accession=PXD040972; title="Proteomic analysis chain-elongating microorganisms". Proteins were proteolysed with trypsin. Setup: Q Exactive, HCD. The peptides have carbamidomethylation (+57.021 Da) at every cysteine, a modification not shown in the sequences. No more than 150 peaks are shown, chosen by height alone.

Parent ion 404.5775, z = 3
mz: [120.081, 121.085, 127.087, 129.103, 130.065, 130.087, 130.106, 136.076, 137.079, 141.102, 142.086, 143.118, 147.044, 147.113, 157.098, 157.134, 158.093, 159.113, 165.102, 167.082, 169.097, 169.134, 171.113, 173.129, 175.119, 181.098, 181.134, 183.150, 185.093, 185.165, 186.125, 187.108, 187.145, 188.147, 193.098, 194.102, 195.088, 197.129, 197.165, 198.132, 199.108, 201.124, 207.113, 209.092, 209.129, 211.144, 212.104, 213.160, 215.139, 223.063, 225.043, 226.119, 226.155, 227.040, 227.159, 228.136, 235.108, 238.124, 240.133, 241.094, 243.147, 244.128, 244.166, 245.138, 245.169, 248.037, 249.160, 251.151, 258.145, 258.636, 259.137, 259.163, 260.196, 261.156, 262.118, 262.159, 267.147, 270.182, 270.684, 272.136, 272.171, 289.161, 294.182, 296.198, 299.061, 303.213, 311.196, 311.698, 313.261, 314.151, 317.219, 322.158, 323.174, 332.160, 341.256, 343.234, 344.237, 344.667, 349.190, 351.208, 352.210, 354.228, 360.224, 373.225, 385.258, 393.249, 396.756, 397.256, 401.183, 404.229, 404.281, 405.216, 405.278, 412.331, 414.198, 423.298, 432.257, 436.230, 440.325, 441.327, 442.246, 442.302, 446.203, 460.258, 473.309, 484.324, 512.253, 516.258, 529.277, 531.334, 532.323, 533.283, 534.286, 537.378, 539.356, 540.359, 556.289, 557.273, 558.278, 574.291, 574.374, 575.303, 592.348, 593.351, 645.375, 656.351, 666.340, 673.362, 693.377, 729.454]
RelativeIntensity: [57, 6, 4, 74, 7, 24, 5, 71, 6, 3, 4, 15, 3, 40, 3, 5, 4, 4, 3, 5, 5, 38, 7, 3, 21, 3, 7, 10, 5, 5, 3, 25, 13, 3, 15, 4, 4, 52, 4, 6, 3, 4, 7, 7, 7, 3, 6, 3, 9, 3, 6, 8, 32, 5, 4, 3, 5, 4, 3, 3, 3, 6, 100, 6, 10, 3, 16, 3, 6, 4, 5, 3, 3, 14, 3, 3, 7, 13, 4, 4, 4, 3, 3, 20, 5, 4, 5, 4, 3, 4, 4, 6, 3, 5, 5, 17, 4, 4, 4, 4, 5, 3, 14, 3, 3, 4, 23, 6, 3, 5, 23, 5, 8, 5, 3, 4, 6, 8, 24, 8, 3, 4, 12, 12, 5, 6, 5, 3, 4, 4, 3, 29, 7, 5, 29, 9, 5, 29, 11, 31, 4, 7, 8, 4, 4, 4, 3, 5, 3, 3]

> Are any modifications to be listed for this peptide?
No modifications to list.

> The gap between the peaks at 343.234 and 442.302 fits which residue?
The difference is 99.068, which corresponds to valine (V), residue mass 99.068.

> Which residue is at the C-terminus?
The residue is lysine (K).

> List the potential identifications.
KPSFNVPVVPK (confidence 0.99)

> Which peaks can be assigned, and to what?
120.081 [imm. F], 121.085 [imm. F M+1], 129.103 [y1-H2O], 130.087 [y1-NH3], 130.106 [y1-H2O M+1], 147.113 [y1], 157.098 [b3^2], 209.129 [b2-NH3], 226.155 [b2], 227.159 [b2 M+1], 244.166 [y2], 245.169 [y2 M+1], 270.182 [y5^2], 270.684 [y5^2 M+1], 296.198 [int. VPV], 314.151 [int. PSF-H2O], 332.160 [int. PSF], 343.234 [y3], 344.237 [y3 M+1], 393.249 [int. PVVP], 442.246 [b4-H2O], 442.302 [y4], 446.203 [int. PSFN], 460.258 [b4], 539.356 [y5], 540.359 [y5 M+1], 556.289 [b5-H2O], 557.273 [b5-NH3], 558.278 [b5-NH3 M+1], 645.375 [a6], 673.362 [b6]

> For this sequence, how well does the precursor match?
The error is +2.7 ppm, given a calculated m/z of 404.5764.